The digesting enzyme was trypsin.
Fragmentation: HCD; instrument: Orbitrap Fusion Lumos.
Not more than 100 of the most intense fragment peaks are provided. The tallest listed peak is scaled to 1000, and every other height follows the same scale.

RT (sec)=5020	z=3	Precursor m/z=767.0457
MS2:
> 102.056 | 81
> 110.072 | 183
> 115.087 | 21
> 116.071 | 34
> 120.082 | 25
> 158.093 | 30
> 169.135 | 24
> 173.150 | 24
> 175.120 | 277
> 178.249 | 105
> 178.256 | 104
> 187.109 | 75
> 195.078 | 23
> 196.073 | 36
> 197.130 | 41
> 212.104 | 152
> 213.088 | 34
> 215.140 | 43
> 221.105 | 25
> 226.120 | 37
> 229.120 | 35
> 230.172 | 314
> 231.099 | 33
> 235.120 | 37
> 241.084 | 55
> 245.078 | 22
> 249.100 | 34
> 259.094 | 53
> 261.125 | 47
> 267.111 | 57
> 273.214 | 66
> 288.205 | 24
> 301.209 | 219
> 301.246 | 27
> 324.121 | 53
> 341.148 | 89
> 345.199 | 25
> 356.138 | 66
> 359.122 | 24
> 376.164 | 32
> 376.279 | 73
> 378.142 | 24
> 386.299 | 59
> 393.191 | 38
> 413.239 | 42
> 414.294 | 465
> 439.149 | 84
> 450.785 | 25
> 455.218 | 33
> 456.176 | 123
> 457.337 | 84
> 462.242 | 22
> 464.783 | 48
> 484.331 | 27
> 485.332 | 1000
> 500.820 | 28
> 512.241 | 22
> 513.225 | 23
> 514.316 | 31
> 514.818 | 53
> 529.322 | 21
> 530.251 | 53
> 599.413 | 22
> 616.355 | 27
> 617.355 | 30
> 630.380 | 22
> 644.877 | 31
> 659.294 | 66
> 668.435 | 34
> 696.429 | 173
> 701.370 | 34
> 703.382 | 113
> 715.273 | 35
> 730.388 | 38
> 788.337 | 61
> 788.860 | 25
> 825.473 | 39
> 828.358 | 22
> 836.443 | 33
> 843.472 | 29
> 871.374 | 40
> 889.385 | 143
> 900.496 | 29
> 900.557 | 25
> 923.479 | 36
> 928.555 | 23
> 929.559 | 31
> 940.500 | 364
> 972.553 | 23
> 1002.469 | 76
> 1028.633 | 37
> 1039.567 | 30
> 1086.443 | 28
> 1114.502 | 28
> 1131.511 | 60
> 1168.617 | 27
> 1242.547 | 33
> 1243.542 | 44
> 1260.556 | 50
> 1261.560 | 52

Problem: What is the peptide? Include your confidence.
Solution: (tmt)-ALAPNEDVEELTEEHW(diox)R
Posterior probability: 0.90

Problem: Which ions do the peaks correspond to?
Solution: 102.056: E immonium; 110.072: H immonium; 158.093: y1-NH3; 175.120: y1; 197.130: internal LT-H2O; 212.104: internal PN; 213.088: internal TE-H2O; 215.140: internal LT; 229.120: internal VE; 230.172: whole tag; 231.099: internal TE; 241.084: internal EE-H2O; 245.078: internal ED; 249.100: internal EH-H2O; 259.094: internal EE; 267.111: internal EH; 273.214: a1; 301.209: b1; 341.148: internal PNE; 356.138: internal HW(diox); 359.122: internal NED; 376.164: y2-NH3; 386.299: a2; 393.191: y2; 414.294: b2; 456.176: internal PNED; 457.337: a3; 485.332: b3; 512.241: y3-H2O; 513.225: y3-NH3; 530.251: y3; 659.294: y4; 668.435: a5; 696.429: b5; 788.337: y5; 825.473: b6; 871.374: y6-H2O; 889.385: y6; 923.479: b7-NH3; 940.500: b7; 1002.469: y7; 1039.567: b8; 1131.511: y8; 1168.617: b9; 1242.547: y9-H2O; 1243.542: y9-NH3; 1260.556: y9; 1261.560: y9+i

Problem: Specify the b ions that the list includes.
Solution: b1, b2, b3, b5, b6, b7, b8 and b9.

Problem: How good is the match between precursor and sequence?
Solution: Calculation gives m/z 767.0395, hence an error of +8.1 ppm.